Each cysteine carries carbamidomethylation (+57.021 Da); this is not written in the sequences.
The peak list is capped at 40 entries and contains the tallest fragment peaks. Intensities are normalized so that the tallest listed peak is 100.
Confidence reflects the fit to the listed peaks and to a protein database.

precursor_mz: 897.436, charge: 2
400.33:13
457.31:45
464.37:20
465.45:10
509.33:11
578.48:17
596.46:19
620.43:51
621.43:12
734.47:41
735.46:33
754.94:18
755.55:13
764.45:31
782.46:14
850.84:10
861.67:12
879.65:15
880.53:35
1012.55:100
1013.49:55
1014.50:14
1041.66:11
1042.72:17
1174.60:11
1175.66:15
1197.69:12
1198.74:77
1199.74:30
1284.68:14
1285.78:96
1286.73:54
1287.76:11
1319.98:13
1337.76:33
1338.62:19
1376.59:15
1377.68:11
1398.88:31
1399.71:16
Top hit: GPLQLSWNYN[Deamidated]YGPAGR (0.40) or GPIQLSWNYN[Deamidated]YGPAGR (0.40) or GPLQLSWN[Deamidated]YNYGPAGR (0.15)
Neutral mass: 1792.857 Da
Ion assignments, taking the likeliest candidate:
ion	m/z
y4+	400.33
y5+	457.31
b5+	509.33
b6-H2O+	578.48
b6+	596.46
y6+	620.43
y6+ isotope	621.43
y7+	735.46
y13-H2O++	754.94
b7+	782.46
y9+	1012.55
y9+ isotope	1013.49
b9-H2O+	1041.66
b10+	1174.60
y10+	1198.74
y10+ isotope	1199.74
y11+	1285.78
y11+ isotope	1286.73
b11+	1337.76
b11+ isotope	1338.62
y12+	1398.88
y12+ isotope	1399.71

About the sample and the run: Source species: Populus tremula x Populus alba. Sample conditions: strain: INRA 717-1B4; material: leaf; extract: chitin bead affinity pull-down, SDS-PAGE gel slice in-gel tryptic digest. Protease: trypsin. These spectra were measured on LTQ Orbitrap Velos. The fragment scans are low resolution (about ±0.5 m/z).